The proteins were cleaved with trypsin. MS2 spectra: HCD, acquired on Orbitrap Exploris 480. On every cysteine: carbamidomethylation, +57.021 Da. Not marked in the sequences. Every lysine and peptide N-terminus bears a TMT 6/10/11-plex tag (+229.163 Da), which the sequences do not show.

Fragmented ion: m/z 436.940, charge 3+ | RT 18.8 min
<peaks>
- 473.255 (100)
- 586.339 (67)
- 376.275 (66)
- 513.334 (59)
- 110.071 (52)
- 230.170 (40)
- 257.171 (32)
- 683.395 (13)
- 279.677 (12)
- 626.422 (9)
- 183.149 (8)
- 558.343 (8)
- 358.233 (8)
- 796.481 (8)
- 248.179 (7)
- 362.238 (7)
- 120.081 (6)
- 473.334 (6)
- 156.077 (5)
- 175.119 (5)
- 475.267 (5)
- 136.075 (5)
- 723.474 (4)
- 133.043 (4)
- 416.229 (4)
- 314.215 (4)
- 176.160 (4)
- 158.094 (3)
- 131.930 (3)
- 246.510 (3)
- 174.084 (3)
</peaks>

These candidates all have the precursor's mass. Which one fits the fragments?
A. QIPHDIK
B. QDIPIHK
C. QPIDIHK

Chosen: B (QDIPIHK). b and y ions matched to peaks: 2 for A, 11 for B and 7 for C.

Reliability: 99%
Fragment annotation: 376.275 is y(1) | 513.334 is y(2) | 257.171 is y(2)^2+ | 626.422 is y(3) | 723.474 is y(4) | 362.238 is y(4)^2+ | 358.233 is b(1) | 473.255 is b(2) | 586.339 is b(3) | 683.395 is b(4) | 796.481 is b(5) | 558.343 is a(3) | 110.071 is Imm-H | 230.170 is whole tag